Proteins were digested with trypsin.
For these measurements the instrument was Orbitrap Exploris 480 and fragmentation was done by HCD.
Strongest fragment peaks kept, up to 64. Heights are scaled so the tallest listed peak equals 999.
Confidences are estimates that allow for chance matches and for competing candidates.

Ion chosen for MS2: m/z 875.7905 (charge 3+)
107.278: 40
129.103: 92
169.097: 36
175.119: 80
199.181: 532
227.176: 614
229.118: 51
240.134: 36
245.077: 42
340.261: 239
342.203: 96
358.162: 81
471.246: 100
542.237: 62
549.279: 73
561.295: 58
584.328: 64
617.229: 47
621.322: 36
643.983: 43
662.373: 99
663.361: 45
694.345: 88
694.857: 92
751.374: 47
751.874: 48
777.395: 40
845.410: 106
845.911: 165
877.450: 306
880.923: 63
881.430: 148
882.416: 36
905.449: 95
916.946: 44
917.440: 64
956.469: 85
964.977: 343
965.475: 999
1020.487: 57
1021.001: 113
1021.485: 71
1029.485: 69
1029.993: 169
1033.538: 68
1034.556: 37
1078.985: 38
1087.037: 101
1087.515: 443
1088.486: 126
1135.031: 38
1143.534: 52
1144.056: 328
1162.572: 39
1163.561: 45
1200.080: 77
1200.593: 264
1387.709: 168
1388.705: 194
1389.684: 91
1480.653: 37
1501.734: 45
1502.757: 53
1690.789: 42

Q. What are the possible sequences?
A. IILLDEPAAGMNPQEKQDLSGMVR - very strong

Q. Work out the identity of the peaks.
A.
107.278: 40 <none>
129.103: 92 <none>
169.097: 36 <none>
175.119: 80 <y1>
199.181: 532 <a2>
227.176: 614 <b2>
229.118: 51 <none>
240.134: 36 <internal PAA>
245.077: 42 <none>
340.261: 239 <b3>
342.203: 96 <internal LLD>
358.162: 81 <internal LDE>
471.246: 100 <internal LLDE>
542.237: 62 <internal PAAGMN>
549.279: 73 <y5>
561.295: 58 <none>
584.328: 64 <none>
617.229: 47 <none>
621.322: 36 <none>
643.983: 43 <none>
662.373: 99 <y6>
663.361: 45 <none>
694.345: 88 <y12(2+)>
694.857: 92 <none>
751.374: 47 <y13(2+)>
751.874: 48 <y13(2+) iso1>
777.395: 40 <y7>
845.410: 106 <y15(2+)>
845.911: 165 <y15(2+) iso1>
877.450: 306 <none>
880.923: 63 <y16(2+)>
881.430: 148 <none>
882.416: 36 <none>
905.449: 95 <y8>
916.946: 44 <none>
917.440: 64 <none>
956.469: 85 <y18-17(2+)>
964.977: 343 <y18(2+)>
965.475: 999 <none>
1020.487: 57 <y19-18(2+)>
1021.001: 113 <none>
1021.485: 71 <none>
1029.485: 69 <y19(2+)>
1029.993: 169 <y19(2+) iso1>
1033.538: 68 <y9>
1034.556: 37 <none>
1078.985: 38 <none>
1087.037: 101 <none>
1087.515: 443 <none>
1088.486: 126 <none>
1135.031: 38 <y21-17(2+)>
1143.534: 52 <y21(2+)>
1144.056: 328 <none>
1162.572: 39 <y10>
1163.561: 45 <none>
1200.080: 77 <y22(2+)>
1200.593: 264 <none>
1387.709: 168 <y12>
1388.705: 194 <y12 iso1>
1389.684: 91 <none>
1480.653: 37 <none>
1501.734: 45 <y13>
1502.757: 53 <none>
1690.789: 42 <none>